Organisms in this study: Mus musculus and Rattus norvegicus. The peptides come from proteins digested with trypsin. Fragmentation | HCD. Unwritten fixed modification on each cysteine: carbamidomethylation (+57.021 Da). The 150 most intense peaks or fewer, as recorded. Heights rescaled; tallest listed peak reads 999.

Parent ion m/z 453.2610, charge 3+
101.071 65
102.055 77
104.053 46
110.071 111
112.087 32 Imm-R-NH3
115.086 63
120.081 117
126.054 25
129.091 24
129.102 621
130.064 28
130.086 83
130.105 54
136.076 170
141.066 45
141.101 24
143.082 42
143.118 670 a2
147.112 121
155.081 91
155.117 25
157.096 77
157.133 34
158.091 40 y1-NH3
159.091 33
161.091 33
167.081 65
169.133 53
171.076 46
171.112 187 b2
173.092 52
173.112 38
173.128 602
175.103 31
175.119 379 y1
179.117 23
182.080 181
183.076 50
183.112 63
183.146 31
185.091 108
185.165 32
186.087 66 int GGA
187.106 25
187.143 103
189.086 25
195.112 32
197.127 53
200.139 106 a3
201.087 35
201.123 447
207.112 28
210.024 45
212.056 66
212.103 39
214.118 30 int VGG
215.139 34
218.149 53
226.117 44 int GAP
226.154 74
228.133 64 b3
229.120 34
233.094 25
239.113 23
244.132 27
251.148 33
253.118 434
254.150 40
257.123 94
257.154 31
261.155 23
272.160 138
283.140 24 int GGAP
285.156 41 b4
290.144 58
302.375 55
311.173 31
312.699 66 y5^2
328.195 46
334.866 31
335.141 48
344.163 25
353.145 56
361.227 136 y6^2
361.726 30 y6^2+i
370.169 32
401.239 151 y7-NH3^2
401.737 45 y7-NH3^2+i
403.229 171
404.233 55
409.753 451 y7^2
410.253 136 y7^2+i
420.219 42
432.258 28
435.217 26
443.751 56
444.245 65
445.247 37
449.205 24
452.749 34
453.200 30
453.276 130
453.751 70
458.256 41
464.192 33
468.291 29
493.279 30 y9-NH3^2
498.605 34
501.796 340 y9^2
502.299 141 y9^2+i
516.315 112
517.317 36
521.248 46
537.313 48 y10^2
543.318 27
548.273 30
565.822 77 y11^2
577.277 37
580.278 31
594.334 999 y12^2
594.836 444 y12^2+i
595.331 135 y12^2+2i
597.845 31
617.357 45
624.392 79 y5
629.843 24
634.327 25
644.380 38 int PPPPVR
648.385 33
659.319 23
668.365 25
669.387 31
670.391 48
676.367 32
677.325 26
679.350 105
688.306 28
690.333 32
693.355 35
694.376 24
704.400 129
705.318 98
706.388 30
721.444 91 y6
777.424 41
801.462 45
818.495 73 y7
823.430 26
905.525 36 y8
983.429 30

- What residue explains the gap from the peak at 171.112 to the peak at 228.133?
  The residue mass of glycine (G) is 57.021, which matches the gap of 57.021.

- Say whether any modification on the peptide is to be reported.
  No.

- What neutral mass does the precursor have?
  In daltons, 1356.761, from (m/z − 1.00728) × 3.

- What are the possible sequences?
    AVGGAPSPPPPVRR, confident, 99%

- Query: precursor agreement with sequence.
  The error is -1.1 ppm, given a calculated m/z of 453.2615.

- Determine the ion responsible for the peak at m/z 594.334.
  m/z 594.334 is assigned as y12^2, that is, the last 12 residues (GGAPSPPPPVRR), charge 2+.

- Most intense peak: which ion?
  m/z 594.334 is labelled y12^2, which refers to the last 12 residues (GGAPSPPPPVRR), charge 2+.

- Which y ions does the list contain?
  y1, y5, y6, y7, y8, y9, y10, y11 and y12.